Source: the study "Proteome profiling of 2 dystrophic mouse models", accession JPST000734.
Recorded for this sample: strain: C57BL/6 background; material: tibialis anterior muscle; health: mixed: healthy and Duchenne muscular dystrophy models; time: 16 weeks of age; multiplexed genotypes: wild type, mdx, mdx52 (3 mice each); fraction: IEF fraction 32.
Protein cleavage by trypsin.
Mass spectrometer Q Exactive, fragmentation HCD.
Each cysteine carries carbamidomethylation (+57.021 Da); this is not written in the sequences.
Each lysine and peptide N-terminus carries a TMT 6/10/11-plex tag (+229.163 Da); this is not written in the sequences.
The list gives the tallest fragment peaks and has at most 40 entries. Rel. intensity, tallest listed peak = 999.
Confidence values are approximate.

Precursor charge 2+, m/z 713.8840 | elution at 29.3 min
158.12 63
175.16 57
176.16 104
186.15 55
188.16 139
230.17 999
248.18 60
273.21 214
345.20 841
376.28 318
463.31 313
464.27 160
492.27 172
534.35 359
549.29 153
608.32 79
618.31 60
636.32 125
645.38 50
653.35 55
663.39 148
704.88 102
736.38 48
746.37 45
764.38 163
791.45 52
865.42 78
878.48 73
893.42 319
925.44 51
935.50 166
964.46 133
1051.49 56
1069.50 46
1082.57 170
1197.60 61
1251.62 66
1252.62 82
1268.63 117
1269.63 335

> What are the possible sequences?
DFGSQEASK
Estimated confidence: 0.99

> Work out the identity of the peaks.
230.17 cleaved tag; 345.20 b1; 376.28 y1; 463.31 y2; 464.27 a2; 492.27 b2; 534.35 y3; 549.29 b3; 608.32 a4; 618.31 b4-18; 636.32 b4; 645.38 y4-18; 663.39 y4; 704.88 precursor-18^2+; 736.38 a5; 746.37 b5-18; 764.38 b5; 791.45 y5; 865.42 a6; 878.48 y6; 893.42 b6; 935.50 y7; 964.46 b7; 1051.49 b8; 1082.57 y8

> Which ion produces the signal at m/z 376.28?
The m/z 376.28 peak is y1, meaning the last residue (K), charge 1+.

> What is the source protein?
von Willebrand factor A domain-containing protein 5A (Vwa5a, Q99KC8), residues 558 to 566.

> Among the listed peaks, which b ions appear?
b1, b2, b3, b4, b5, b6, b7 and b8.

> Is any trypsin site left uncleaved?
Zero missed sites.